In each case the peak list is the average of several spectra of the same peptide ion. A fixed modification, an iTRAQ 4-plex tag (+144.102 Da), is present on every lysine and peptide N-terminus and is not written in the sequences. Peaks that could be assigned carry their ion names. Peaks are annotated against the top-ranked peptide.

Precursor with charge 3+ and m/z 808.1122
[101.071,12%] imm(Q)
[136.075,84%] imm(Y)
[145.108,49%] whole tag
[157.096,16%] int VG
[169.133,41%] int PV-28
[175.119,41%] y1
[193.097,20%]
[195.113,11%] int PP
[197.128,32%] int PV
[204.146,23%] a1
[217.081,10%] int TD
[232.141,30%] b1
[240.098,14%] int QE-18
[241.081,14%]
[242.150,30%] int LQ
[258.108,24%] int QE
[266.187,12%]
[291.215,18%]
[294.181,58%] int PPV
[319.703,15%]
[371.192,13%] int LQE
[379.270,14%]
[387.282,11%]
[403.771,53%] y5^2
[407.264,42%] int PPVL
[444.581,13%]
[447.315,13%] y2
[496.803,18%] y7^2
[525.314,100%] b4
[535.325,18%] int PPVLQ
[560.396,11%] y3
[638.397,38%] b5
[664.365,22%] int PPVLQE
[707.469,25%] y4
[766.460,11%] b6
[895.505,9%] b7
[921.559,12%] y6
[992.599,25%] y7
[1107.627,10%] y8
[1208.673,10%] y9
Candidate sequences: {"SPPVLQEVGYTDADVFIKR": "almost certain, 99%"}
Mods: only the fixed ones; Molecular formula: C105[13C]6H176N26[15N]2O32; Share of listed intensity explained: 88%; Cleavages seen: 14 of 18; Organism: Arabidopsis thaliana

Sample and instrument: The sample derives from Arabidopsis thaliana. Frag. method: HCD.